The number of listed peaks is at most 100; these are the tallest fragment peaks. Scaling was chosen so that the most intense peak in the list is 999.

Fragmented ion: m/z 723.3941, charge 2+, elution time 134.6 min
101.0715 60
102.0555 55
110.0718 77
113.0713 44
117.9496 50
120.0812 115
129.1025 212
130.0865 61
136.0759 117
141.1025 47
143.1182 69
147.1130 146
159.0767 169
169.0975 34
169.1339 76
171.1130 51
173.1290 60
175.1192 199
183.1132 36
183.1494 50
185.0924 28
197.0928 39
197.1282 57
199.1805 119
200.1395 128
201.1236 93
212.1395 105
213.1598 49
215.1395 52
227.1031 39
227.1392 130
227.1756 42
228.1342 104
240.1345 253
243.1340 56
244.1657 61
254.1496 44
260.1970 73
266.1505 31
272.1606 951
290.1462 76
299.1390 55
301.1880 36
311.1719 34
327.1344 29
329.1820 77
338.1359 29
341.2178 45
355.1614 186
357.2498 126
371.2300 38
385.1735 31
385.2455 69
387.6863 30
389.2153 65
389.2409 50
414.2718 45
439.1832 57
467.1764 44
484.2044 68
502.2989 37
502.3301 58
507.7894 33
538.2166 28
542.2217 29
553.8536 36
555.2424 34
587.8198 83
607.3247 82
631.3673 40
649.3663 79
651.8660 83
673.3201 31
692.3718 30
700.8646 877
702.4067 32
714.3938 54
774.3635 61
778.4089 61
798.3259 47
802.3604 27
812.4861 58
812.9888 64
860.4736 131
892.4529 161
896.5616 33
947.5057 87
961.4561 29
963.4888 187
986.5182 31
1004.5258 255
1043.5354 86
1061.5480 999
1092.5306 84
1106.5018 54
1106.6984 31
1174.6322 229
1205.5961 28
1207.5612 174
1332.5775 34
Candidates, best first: {"TGLIGGSGTAEIELK": "99%"}
PTMs: none
Theoretical neutral mass: 1444.7773 Da
Protein match: Pyruvate kinase (Pyk, O62619)
Protein's organism: Drosophila melanogaster
Order not shown by the fragments: T1-G2, G8-T9, E11-I12
Peak identities:
E immonium: 102.06
y1-H2O: 129.10
y1-NH3: 130.09
y1: 147.11
b2: 159.08
int. IGG: 228.13
a3: 244.17
b3-H2O: 254.15
y2: 260.20
b3: 272.16
int. GLIG: 341.22
a4: 357.25
y3-H2O: 371.23
b4: 385.25
y3: 389.24
y12++: 587.82
y5: 631.37
y6: 702.41
precursor-H2O++: 714.39
y8: 860.47
y9: 947.51
y10-H2O: 986.52
y10: 1004.53
y11-H2O: 1043.54
y11: 1061.55
y12: 1174.63

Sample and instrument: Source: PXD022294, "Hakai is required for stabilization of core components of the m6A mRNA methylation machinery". The sample comes from Drosophila melanogaster. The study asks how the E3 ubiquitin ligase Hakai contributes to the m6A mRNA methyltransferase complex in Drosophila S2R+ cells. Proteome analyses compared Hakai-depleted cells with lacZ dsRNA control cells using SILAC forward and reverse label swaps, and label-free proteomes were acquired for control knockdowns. Sample conditions: strain: S2R+; material: cells; genotype: control knockdown (lacZ dsRNA). The enzyme used for digestion was trypsin. Instrument and fragmentation method: Q Exactive Plus, HCD.